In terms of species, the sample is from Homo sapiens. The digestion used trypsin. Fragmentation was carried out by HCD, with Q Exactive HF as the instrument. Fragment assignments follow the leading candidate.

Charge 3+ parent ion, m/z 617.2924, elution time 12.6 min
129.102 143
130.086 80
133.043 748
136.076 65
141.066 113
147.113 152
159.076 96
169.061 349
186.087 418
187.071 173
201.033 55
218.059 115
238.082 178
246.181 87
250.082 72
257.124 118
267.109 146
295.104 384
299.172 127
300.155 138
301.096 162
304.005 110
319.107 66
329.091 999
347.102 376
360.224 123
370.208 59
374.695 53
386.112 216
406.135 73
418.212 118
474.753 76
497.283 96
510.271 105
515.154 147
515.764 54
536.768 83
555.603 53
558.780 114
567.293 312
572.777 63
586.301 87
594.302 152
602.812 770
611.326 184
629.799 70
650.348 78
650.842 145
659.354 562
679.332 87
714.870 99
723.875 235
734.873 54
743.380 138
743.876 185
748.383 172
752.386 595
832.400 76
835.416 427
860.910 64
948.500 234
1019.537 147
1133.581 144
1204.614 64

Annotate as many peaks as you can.
147.113: y1 +K, 246.181: y2 +V, 360.224: y3 +N, 497.283: y4 +H, 611.326: y5 +N, 748.383: y6 +H, 374.695: y6++, 835.416: y7 +S, 418.212: y7++, 948.500: y8 +L, 474.753: y8++, 1019.537: y9 +A, 510.271: y9++, 1133.581: y10 +N, 567.293: y10++, 1204.614: y11 +A, 602.812: y11++, 659.354: y12++ +L, 723.875: y13++ +E, 752.386: y14++ +G, 832.400: y15++ +C[Carbamidomethyl], 860.910: y16++ +G, 187.071: b2 +EG, 347.102: b3 +C[Carbamidomethyl], 129.102: y1-H2O, 130.086: y1-NH3, 594.302: y5-NH3, 558.780: y10-NH3++, 650.348: y12-H2O++, 650.842: y12-NH3++, 714.870: y13-H2O++, 743.380: y14-H2O++, 743.876: y14-NH3++, 169.061: b2-H2O, 329.091: b3-H2O, 386.112: b4-H2O, 515.154: b5-H2O, 159.076: a2, 319.107: a3, 186.087: internal AN, 218.059: internal GC[Carbamidomethyl], 257.124: internal ANA, 299.172: internal LAN, 300.155: internal GEL, 370.208: internal LANA, 133.043: imm. C(cam)

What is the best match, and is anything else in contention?
EGC[Carbamidomethyl]GELANALSHNHNVK (confidence 0.99)

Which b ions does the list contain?
b2 and b3.

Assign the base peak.
The annotation at m/z 329.091 is b3-H2O, which stands for the first 3 residues (EGC), charge 1+ after loss of water.

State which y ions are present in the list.
y1, y2, y3, y4, y5, y6, y7, y8, y9, y10, y11, y12, y13, y14, y15 and y16.

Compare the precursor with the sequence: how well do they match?
The calculated m/z comes out at 617.2918, for an error of +0.9 ppm.